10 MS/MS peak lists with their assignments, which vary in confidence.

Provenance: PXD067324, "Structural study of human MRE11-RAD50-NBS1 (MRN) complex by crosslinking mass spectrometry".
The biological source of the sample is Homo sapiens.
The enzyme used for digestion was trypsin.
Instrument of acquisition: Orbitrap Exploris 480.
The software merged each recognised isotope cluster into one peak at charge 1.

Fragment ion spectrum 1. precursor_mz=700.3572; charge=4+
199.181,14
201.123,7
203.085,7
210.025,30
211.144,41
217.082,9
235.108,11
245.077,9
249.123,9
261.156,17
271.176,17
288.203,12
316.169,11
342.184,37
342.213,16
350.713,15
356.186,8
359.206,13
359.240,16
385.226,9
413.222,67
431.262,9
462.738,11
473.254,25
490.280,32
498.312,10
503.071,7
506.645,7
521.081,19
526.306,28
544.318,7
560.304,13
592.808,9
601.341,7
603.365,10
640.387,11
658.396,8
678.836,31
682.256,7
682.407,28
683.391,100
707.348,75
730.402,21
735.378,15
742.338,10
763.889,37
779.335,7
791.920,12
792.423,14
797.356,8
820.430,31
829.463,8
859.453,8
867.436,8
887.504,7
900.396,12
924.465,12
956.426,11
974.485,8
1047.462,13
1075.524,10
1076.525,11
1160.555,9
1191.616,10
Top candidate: LAQENEVDFILLGGDLFH(cam)ENKPSR
P(correct): 20%
Next best: LAQENEVDFILLGGDLFHENK(cam)PSR (confidence 15%); something unlisted (confidence 65%)
These differ only in where the modification sits.
Assignments for the leading candidate: 359.206 [y(3)], 601.341 [y(5)], 924.465 [y(7)], 462.738 [y(7)^2+], 592.808 [y(9)^2+], 678.836 [y(11)^2+], 707.348 [y(12)^2+], 763.889 [y(13)^2+], 820.430 [y(14)^2+]

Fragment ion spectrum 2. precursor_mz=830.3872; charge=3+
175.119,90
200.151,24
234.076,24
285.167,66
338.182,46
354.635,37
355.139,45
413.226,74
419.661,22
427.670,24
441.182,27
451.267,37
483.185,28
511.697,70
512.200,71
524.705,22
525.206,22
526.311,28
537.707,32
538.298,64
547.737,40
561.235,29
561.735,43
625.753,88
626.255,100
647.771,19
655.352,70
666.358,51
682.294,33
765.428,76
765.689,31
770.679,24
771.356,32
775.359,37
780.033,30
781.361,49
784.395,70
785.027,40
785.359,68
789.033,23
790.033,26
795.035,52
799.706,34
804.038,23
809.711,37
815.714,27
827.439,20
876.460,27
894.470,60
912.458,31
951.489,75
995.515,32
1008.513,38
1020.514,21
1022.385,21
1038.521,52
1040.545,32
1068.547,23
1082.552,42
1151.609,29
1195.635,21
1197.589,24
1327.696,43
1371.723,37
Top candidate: RQQLEEQTVELSTEVQSLYR + an iron(III) ion in place of three protons (+52.911 Da) (site open)
P(correct): 90%
Organism: Homo sapiens
Assignments: 175.119 [y(1)], 338.182 [y(2)], 451.267 [y(3)], 538.298 [y(4)], 666.358 [y(5)], 765.428 [y(6)], 894.470 [y(7)], 995.515 [y(8)], 1082.552 [y(9)], 1195.635 [y(10)], 285.167 [b(2)], 413.226 [b(3)], 526.311 [b(4)], 655.352 [b(5)], 483.185 [b(7)^2+], 647.771 [b(10)^2+], 876.460 [y(7)-18], 524.705 [b(8)-18^2+], 525.206 [b(8)-18^2+ M+1]

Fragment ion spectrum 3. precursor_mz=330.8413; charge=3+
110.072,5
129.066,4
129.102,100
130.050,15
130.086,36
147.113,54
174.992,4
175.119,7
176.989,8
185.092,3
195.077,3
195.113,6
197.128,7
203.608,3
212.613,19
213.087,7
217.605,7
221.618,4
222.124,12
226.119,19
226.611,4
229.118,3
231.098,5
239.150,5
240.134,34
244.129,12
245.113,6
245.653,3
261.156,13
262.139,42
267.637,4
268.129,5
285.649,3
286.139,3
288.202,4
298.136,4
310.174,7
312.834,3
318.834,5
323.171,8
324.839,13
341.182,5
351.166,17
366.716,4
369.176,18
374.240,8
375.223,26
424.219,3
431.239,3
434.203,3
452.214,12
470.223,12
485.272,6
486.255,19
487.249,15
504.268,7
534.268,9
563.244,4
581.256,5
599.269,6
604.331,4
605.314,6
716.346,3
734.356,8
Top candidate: QKETELN(deam)K
P(correct): 99%
Modifications: deamidation on N7 | Explained intensity: 62% | Organism: Homo sapiens
Assignments: 147.113 [y(1)], 262.139 [y(2)], 375.223 [y(3)], 504.268 [y(4)], 605.314 [y(5)], 734.356 [y(6)], 487.249 [b(4)], 244.129 [b(4)^2+], 129.102 [y(1)-18], 130.086 [y(1)-17], 245.113 [y(2)-17], 486.255 [y(4)-18], 716.346 [y(6)-18], 239.150 [b(2)-18], 240.134 [b(2)-17], 369.176 [b(3)-17], 185.092 [b(3)-17^2+], 470.223 [b(4)-17], 599.269 [b(5)-17], 324.839 [p-18^3+], 213.087 [internal-ET-18], 229.118 [internal-LN(deam)], 231.098 [internal-ET]

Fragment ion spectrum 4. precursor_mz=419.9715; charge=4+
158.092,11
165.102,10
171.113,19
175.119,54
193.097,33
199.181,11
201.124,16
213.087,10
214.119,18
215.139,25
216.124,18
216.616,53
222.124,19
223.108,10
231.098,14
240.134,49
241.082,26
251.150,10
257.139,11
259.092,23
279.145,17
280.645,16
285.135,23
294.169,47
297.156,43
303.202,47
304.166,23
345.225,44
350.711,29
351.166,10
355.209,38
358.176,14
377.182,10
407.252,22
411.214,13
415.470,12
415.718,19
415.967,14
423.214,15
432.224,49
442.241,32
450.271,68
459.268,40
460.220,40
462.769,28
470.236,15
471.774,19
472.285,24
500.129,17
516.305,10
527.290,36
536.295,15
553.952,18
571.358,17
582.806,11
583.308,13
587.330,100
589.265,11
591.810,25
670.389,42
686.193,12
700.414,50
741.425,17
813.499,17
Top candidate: QKGYEEEIIHFK(fo)K
P(correct): 65%
Next best: QKGYEEEIIHFKK(fo) (confidence 25%)
These differ only in where the modification sits.
Organism: Homo sapiens
Assignments for the leading candidate: 303.202 [y(2)], 450.271 [y(3)], 587.330 [y(4)], 294.169 [y(4)^2+], 700.414 [y(5)], 350.711 [y(5)^2+], 813.499 [y(6)], 407.252 [y(6)^2+], 471.774 [y(7)^2+], 536.295 [y(8)^2+], 462.769 [y(7)-18^2+], 527.290 [y(8)-18^2+], 591.810 [y(9)-18^2+], 240.134 [b(2)-17], 297.156 [b(3)-17], 460.220 [b(4)-17], 589.265 [b(5)-17], 415.470 [p-18^4+], 415.718 [p-17^4+], 231.098 [internal-EE-28], 241.082 [internal-EE-18], 251.150 [internal-IH], 257.139 [internal-HF-28], 259.092 [internal-EE], 285.135 [internal-HF], 304.166 [internal-FK(fo)], 415.967 [p-17^4+ M+1]

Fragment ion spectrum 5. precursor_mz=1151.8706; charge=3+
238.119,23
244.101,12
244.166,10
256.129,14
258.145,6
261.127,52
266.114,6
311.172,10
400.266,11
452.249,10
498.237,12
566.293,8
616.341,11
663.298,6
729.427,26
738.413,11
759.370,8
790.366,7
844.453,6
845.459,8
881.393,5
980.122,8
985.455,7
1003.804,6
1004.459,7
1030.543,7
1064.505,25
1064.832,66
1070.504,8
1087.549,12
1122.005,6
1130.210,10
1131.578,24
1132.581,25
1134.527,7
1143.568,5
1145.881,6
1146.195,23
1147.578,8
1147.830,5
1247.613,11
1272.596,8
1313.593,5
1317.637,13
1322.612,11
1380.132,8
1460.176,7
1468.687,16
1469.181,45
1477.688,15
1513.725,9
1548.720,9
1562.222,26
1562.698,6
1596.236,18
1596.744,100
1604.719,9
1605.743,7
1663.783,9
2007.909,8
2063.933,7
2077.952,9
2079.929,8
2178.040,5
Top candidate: LMPSAPVNTTTYVADTESEQ(deam)ADTWDLSERPK
P(correct): 65%
Next best: LMPSAPVN(deam)TTTYVADTESEQADTWDLSERPK (confidence 15%); something unlisted (confidence 20%)
These differ only in where the modification sits.
Assignments for the leading candidate: 244.166 [y(2)], 400.266 [y(3)], 616.341 [y(5)], 729.427 [y(6)], 844.453 [y(7)], 1030.543 [y(8)], 1131.578 [y(9)], 566.293 [y(9)^2+], 1317.637 [y(11)], 1004.459 [y(17)^2+], 1322.612 [y(23)^2+], 1477.688 [y(26)^2+], 1070.504 [y(29)^3+], 2007.909 [b(19)], 1605.743 [b(29)^2+], 1313.593 [y(23)-18^2+], 1468.687 [y(26)-18^2+], 1469.181 [y(26)-17^2+], 1596.236 [y(29)-18^2+], 1596.744 [b(29)-18^2+], 1145.881 [p-18^3+], 1146.195 [p-17^3+], 238.119 [internal-PSA-18], 256.129 [internal-PSA], 311.172 [internal-PVN], 452.249 [internal-PSAPV], 1132.581 [y(9) M+1]

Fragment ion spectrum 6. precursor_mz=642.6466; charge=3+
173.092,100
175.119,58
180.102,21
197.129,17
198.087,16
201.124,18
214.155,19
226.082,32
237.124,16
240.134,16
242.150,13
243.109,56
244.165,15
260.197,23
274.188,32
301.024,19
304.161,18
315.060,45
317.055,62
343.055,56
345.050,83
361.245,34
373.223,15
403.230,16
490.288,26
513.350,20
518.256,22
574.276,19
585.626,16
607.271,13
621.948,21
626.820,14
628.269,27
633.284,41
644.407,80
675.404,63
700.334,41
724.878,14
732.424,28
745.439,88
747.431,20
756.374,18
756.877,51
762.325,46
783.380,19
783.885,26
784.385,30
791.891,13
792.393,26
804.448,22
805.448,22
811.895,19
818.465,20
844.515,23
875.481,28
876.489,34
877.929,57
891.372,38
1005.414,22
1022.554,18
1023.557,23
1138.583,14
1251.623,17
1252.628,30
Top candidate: unidentified

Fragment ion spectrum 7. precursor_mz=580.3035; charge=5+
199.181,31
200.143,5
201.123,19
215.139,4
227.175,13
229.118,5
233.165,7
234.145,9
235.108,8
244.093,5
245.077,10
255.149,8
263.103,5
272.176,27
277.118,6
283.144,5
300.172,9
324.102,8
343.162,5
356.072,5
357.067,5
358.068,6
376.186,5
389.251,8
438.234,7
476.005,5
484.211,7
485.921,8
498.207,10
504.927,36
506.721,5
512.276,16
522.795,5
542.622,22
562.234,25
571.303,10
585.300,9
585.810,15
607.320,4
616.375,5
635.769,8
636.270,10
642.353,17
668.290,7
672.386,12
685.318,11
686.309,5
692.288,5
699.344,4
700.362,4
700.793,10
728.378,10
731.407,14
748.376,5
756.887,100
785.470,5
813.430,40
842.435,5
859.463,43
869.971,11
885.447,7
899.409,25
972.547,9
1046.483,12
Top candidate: LAQENEVDFILLGGDLFHENKPSRK(fo)
P(correct): 20%
Next best: LAQENEVDFILLGGDLFHENK(fo)PSRK (confidence 15%); something unlisted (confidence 65%)
These differ only in where the modification sits.
Assignments for the leading candidate: 215.139 [y(5)^3+], 512.276 [y(8)^2+], 585.810 [y(9)^2+], 642.353 [y(10)^2+], 728.378 [y(12)^2+], 485.921 [y(12)^3+], 756.887 [y(13)^2+], 504.927 [y(13)^3+], 813.430 [y(14)^2+], 542.622 [y(14)^3+], 869.971 [y(15)^2+], 685.318 [b(6)], 899.409 [b(8)], 1046.483 [b(9)], 748.376 [y(13)-17^2+], 668.290 [b(6)-17], 199.181 [internal-IL-28], 201.123 [internal-EV-28], 227.175 [internal-IL], 229.118 [internal-EV], 235.108 [internal-DF-28], 244.093 [internal-EN], 263.103 [internal-DF], 343.162 [internal-NEV], 376.186 [internal-DFI]

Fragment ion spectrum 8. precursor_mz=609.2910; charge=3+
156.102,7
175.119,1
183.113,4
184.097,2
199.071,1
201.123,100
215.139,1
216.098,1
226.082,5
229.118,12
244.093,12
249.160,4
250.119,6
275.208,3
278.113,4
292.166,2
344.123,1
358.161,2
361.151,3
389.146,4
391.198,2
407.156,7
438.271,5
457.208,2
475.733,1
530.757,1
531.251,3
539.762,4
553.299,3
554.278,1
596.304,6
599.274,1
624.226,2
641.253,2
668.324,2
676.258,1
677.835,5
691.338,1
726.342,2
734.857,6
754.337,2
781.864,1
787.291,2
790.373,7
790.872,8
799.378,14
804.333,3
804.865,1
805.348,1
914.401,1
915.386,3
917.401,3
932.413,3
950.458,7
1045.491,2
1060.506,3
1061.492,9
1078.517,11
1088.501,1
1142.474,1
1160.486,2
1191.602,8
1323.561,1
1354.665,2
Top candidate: DIENYIQD(-h2o)GKDDYKK
P(correct): 80%
Next best: something unlisted (confidence 20%)
Assignments: 275.208 [y(2)], 438.271 [y(3)], 553.299 [y(4)], 668.324 [y(5)], 950.458 [y(8)], 475.733 [y(8)^2+], 1078.517 [y(9)], 539.762 [y(9)^2+], 1191.602 [y(10)], 596.304 [y(10)^2+], 1354.665 [y(11)], 677.835 [y(11)^2+], 734.857 [y(12)^2+], 799.378 [y(13)^2+], 229.118 [b(2)], 358.161 [b(3)], 1060.506 [y(9)-18], 1061.492 [y(9)-17], 530.757 [y(9)-18^2+], 531.251 [y(9)-17^2+], 726.342 [y(12)-17^2+], 790.373 [y(13)-18^2+], 790.872 [y(13)-17^2+], 201.123 [a(2)], 216.098 [internal-EN-28], 226.082 [internal-QD(-h2o)], 244.093 [internal-EN], 250.119 [internal-NY-28], 278.113 [internal-NY], 292.166 [internal-YK], 389.146 [internal-ENY-18], 391.198 [internal-NYI], 407.156 [internal-ENY]

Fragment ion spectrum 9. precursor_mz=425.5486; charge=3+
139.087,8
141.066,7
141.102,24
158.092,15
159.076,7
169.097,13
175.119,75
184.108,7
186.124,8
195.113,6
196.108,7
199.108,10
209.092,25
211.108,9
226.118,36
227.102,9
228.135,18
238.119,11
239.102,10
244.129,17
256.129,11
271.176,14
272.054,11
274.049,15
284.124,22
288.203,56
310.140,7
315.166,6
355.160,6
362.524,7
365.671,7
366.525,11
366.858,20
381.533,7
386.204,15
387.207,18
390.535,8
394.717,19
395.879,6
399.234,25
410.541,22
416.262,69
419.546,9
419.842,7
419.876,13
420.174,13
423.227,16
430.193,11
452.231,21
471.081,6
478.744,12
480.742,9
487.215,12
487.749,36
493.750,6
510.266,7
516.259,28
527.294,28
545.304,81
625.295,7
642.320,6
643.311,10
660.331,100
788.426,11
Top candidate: (cam)-DKADKDEQIR
P(correct): 30%
Next best: DKAD(cam)KDEQIR (confidence 25%); DKADK(cam)DEQIR (confidence 10%); DK(cam)ADKDEQIR (confidence 5%); something unlisted (confidence 30%)
These differ only in where the modification sits.
Assignments for the leading candidate: 175.119 [y(1)], 288.203 [y(2)], 416.262 [y(3)], 545.304 [y(4)], 660.331 [y(5)], 788.426 [y(6)], 394.717 [y(6)^2+], 452.231 [y(7)^2+], 487.749 [y(8)^2+], 487.215 [b(4)], 365.671 [b(6)^2+], 430.193 [b(7)^2+], 158.092 [y(1)-17], 271.176 [y(2)-17], 399.234 [y(3)-17], 527.294 [y(4)-18], 642.320 [y(5)-18], 643.311 [y(5)-17], 386.204 [y(6)-17^2+], 478.744 [y(8)-18^2+], 284.124 [b(2)-17], 355.160 [b(3)-17], 419.546 [p-18^3+], 419.876 [p-17^3+], 244.129 [internal-DK], 315.166 [internal-KAD]

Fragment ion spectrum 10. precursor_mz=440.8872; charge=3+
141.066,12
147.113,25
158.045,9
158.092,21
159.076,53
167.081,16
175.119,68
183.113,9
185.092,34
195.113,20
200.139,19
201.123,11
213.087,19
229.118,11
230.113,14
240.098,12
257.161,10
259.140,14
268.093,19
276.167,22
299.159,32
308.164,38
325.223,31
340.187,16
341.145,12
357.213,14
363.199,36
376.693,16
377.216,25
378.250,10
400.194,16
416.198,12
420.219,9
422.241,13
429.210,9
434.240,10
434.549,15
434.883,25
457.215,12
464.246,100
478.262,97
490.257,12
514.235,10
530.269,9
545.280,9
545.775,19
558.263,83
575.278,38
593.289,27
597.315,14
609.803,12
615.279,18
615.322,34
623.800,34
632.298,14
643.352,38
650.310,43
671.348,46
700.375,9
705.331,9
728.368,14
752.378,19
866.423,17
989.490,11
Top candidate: GRADTGLE(cam)TSTR
P(correct): 35%
Next best: (cam)-GRADTGLETSTR (confidence 25%); GRAD(cam)TGLETSTR (confidence 10%); something unlisted (confidence 30%)
These differ only in where the modification sits.
Assignments for the leading candidate: 175.119 [y(1)], 276.167 [y(2)], 363.199 [y(3)], 464.246 [y(4)], 650.310 [y(5)], 400.194 [b(4)], 558.263 [b(6)], 671.348 [b(7)], 429.210 [b(8)^2+], 158.092 [y(1)-17], 259.140 [y(2)-17], 632.298 [y(5)-18], 623.800 [y(11)-17^2+], 530.269 [a(6)], 643.352 [a(7)], 434.883 [p-18^3+]